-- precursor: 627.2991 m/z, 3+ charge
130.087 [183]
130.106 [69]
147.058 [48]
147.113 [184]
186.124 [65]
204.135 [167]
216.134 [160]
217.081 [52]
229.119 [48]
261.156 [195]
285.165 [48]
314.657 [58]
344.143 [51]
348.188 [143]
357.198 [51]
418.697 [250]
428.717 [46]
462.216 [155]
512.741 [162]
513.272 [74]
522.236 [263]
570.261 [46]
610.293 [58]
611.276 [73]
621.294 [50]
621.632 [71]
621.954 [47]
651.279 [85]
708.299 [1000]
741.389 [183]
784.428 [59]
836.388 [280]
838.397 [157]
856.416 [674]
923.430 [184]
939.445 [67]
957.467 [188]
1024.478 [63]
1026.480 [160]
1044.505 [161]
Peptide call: QRLDDLDTSKGEC[Propionamide]SGGK (very likely, 90%)
Chemical formula: C74H126N24O31S
Precursor mass error: +0.7 ppm
Explained intensity: 95%
Cleavages seen: 14 of 16
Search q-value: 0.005
Species: Dreissena polymorpha
Observed mass: 1878.875 Da
Identified fragments: {"130.09": "y1-NH3", "147.11": "y1", "186.12": "y2-H2O", "204.14": "y2", "216.13": "SK internal", "217.08": "DT internal", "229.12": "LD internal", "261.16": "y3", "285.17": "b2", "314.66": "b5^2", "344.14": "LDD internal", "348.19": "y4", "418.70": "y8^2", "428.72": "b7^2", "462.22": "y9^2", "512.74": "y10^2", "513.27": "b4", "522.24": "y5", "570.26": "y11^2", "610.29": "b5-H2O", "611.28": "b5-NH3", "621.29": "p-H2O^3", "621.63": "p-NH3^3", "651.28": "y6", "708.30": "y7", "741.39": "b6", "836.39": "y8", "838.40": "b7-H2O", "856.42": "b7", "923.43": "y9", "939.45": "b8-H2O", "957.47": "b8", "1024.48": "y10", "1026.48": "b9-H2O", "1044.51": "b9"}

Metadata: Sample: Dreissena polymorpha. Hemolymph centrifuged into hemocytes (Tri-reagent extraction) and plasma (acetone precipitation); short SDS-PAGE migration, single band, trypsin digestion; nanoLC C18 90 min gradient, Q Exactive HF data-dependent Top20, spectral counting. enzyme=trypsin. The measurements were made on Q Exactive HF.